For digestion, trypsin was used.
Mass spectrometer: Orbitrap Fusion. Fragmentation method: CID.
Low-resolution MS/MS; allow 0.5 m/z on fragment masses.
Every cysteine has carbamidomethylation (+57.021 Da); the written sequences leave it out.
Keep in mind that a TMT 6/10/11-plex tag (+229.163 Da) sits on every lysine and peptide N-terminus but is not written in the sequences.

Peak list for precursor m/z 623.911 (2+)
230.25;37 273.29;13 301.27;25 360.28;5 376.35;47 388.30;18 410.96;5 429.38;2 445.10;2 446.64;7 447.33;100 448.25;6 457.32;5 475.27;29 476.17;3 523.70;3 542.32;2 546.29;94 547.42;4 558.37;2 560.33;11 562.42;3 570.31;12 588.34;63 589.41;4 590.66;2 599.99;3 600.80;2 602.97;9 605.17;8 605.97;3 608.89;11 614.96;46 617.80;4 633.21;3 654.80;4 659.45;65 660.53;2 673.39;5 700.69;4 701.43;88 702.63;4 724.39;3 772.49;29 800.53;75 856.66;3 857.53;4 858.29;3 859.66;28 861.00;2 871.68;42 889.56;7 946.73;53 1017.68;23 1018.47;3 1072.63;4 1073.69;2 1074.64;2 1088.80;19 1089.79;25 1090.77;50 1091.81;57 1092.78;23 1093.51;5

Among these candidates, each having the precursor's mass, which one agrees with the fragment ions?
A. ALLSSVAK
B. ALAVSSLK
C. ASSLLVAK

Chosen: C (ASSLLVAK).

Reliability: 99%
Marked peaks:
* 376.35 = y1
* 546.29 = y3
* 659.45 = y4
* 772.49 = y5
* 859.66 = y6
* 946.73 = y7
* 301.27 = b1
* 388.30 = b2
* 475.27 = b3
* 588.34 = b4
* 701.43 = b5
* 800.53 = b6
* 871.68 = b7
* 429.38 = y2-H2O
* 457.32 = b3-H2O
* 570.31 = b4-H2O
* 273.29 = a1
* 360.28 = a2
* 560.33 = a4
* 447.33 = y2 or a3
* 614.96 = parent-H2O^2
* 476.17 = b3 iso1
* 547.42 = y3 iso1
* 589.41 = b4 iso1
* 660.53 = y4 iso1